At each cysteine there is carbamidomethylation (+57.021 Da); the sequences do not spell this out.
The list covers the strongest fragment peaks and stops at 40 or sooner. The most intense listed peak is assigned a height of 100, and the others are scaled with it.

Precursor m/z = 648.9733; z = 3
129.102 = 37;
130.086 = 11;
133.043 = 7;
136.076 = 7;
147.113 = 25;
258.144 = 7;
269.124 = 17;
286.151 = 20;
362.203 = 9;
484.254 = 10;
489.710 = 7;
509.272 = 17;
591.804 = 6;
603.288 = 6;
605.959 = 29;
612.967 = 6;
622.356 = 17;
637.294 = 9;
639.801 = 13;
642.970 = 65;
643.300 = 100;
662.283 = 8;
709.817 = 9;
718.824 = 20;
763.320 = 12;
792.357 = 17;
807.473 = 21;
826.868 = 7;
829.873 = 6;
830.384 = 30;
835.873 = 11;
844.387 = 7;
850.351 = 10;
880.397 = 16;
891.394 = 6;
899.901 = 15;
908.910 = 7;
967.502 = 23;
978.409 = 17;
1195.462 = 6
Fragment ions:
129.102 → y_1-H2O
130.086 → y_1-NH3
133.043 → imm C(cam)
136.076 → imm Y
147.113 → y_1
258.144 → y_2-NH3
269.124 → b_2-NH3
286.151 → b_2
362.203 → y_3
484.254 → y_8++
489.710 → b_8++
509.272 → y_4
591.804 → y_10++
603.288 → b_5
605.959 → y_15+++
622.356 → y_5
642.970 → precursor-H2O+++
643.300 → precursor-NH3+++
662.283 → b_11++
709.817 → b_12-H2O++
718.824 → b_12++
763.320 → b_6
792.357 → b_13++
807.473 → y_7
826.868 → b_14-H2O++
830.384 → y_14++
835.873 → b_14++
850.351 → b_7
891.394 → b_15-NH3++
899.901 → b_15++
967.502 → y_8
978.409 → b_8
1195.462 → b_10
Candidates:
#1 ERPYGCSQCGKIFSQK (confidence 99%)
Modifications: only the fixed ones
Molecular formula: C82H129N25O26S2
Calculated mass: 1943.8982 Da
Mass error: -0.1 ppm
Explained intensity: 90%
Bond coverage: 13 of 15
Measured neutral mass: 1943.898 Da

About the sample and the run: Conditions of this sample: run type: standard. Peptide fragmentation: HCD. These are synthetic peptides, not a digest.